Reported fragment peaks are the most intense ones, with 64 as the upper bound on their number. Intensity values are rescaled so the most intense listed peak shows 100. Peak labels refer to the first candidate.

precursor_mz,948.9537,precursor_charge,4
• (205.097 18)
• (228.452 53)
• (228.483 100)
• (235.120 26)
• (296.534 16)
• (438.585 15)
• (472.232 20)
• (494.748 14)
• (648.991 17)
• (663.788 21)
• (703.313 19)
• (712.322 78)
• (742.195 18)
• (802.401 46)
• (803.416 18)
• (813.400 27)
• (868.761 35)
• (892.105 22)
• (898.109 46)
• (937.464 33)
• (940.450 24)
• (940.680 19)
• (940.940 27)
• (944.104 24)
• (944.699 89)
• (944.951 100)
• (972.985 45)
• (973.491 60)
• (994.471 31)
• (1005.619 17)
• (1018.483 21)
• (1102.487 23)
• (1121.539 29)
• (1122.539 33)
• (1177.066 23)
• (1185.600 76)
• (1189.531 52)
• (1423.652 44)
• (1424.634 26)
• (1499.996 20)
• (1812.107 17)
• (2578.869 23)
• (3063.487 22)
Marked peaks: y4 at 472.232, y8 at 813.400, y11 +SSD at 1102.487, y12 +S at 1189.531, y13++ +H at 663.788, y14 +P at 1423.652, y14++ at 712.322, b15++ at 802.401, b18++ +AAQ at 937.464, b19++ +A at 972.985, b19+++ at 648.991, b22++ +PAE at 1121.539, b23++ +Q at 1185.600, b25+++ +PH at 868.761, y14-H2O++ at 703.313, b23-NH3++ at 1177.066, precursor-NH3++++ at 944.699, internal PH at 235.120, precursor-NH3++++ M+1 at 944.951, b19++ M+1 at 973.491
Possible sequences:
  KQRPARAGQPHSSSDAAQAPAEQPHSSSDAAQAPCPR 0.90
Modified residues: none
Calculated monoisotopic mass: 3791.7895 Da
Precursor error: -1.0 ppm
Explained intensity: 58%
Backbone bonds with an ion: 10 of 36
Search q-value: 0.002
Protein's organism: Homo sapiens
Residues the ladder does not order: K1-D15, A16-Q18, P20-E22, S27-D29, A30-A33, P34-R37

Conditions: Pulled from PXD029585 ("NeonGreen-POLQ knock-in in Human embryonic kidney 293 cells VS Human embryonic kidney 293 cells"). The sample originates from Homo sapiens. Sample conditions: strain: HEK-293T; material: nuclear extract; extract: mNeonGreen-Trap immunoprecipitation. Digest: trypsin. Spectra from Orbitrap Exploris 480, fragmentation method HCD.